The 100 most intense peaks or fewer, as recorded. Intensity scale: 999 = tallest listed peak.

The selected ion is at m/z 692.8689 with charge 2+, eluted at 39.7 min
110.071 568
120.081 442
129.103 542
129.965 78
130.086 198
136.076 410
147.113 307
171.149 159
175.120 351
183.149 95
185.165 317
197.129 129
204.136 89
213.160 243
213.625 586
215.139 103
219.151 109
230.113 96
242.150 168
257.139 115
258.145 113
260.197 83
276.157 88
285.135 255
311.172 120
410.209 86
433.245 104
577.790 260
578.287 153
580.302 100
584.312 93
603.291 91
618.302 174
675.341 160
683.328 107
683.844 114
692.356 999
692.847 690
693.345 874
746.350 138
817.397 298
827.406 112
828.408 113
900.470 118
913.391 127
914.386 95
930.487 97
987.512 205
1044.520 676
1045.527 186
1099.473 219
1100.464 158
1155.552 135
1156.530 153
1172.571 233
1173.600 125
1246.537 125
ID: VLQGGLAQQEWR, 0.99
Mods: none
Chemical formula: C61H97N19O18
Precursor error: -1.9 ppm
Bond coverage: 8 of 11
Measured neutral mass: 1383.723 Da
Annotated peaks: y9 1044.520; y1 175.120; a2 185.165; y6 817.397; y10-H2O²⁺ 577.790; b2 213.160; y10 1172.571; y8 987.512; y9 13C 1045.527; y4 618.302; internal GLA 242.150; y10-H2O²⁺ 13C 578.287; y5 746.350; y10-NH3 1155.552; y7 930.487

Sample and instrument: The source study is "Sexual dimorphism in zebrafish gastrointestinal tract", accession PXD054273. Species sampled: Danio rerio. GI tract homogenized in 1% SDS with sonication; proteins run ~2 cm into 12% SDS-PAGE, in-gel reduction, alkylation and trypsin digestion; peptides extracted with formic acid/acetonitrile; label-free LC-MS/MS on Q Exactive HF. Recorded for this sample: material: gastrointestinal tract. The enzyme used for digestion was trypsin. Spectra were acquired by HCD fragmentation; the instrument was Q Exactive HF.